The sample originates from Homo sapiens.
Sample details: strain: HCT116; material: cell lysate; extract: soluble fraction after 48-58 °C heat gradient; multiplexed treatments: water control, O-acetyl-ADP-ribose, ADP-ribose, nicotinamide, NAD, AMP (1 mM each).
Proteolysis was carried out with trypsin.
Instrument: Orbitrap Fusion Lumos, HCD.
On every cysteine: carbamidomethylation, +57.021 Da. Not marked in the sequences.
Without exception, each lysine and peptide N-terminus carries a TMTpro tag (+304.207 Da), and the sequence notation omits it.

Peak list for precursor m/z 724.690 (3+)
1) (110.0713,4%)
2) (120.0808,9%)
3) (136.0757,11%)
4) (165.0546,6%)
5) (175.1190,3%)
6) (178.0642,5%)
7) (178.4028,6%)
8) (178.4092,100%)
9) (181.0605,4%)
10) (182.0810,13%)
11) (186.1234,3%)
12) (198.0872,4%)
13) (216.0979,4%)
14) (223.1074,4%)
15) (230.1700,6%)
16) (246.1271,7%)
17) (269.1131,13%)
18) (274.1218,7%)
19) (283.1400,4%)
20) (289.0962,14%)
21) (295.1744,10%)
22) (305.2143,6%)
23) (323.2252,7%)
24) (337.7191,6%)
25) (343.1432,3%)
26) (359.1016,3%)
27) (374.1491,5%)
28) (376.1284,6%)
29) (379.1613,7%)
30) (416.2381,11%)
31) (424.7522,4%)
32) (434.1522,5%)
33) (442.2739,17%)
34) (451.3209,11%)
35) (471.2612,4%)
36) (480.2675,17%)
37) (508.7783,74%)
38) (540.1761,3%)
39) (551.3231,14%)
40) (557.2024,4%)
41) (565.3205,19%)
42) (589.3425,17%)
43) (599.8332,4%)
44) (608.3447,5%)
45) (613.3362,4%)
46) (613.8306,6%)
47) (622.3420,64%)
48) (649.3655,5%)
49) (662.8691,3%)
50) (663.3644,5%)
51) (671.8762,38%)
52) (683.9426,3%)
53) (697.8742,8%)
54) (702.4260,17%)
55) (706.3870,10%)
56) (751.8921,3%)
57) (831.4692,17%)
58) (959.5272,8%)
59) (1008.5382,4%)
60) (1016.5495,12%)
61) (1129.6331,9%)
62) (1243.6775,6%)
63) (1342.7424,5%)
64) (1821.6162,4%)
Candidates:
1. HFIEQGINVCLCQSY: 99%
Modified residues: only the fixed ones | Chemical formula: C89[13C]7H147N23[15N]2O28S2 | Monoisotopic mass: 2171.0464 Da | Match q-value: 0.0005 | Protein match: Aspartate aminotransferase, mitochondrial (GOT2, P00505) | Location: 263-277 | Stretches of unproven order: C12-Q13
Fragment ions: 182.0810 -> y1 +Y; 269.1131 -> y2 +S; 557.2024 -> y4 +CQ; 442.2739 -> b1 +H; 589.3425 -> b2 +F; 295.1744 -> b2++; 702.4260 -> b3 +I; 831.4692 -> b4 +E; 416.2381 -> b4++; 959.5272 -> b5 +Q; 480.2675 -> b5++; 1016.5495 -> b6 +G; 508.7783 -> b6++; 1129.6331 -> b7 +I; 565.3205 -> b7++; 1243.6775 -> b8 +N; 622.3420 -> b8++; 1342.7424 -> b9 +V; 671.8762 -> b9++; 751.8921 -> b10++ +C; 379.1613 -> y3-H2O; 540.1761 -> y4-NH3; 471.2612 -> b5-H2O++; 613.3362 -> b8-H2O++; 613.8306 -> b8-NH3++; 662.8691 -> b9-H2O++; 663.3644 -> b9-NH3++; 198.0872 -> internal QS-H2O; 216.0979 -> internal QS; 246.1271 -> internal CL-CO; 274.1218 -> internal CL; 289.0962 -> internal CQ; 374.1491 -> internal NVC; 376.1284 -> internal CQS; 434.1522 -> internal CLC; 110.0713 -> imm H; 120.0808 -> imm F; 136.0757 -> imm Y; 305.2143 -> tag ion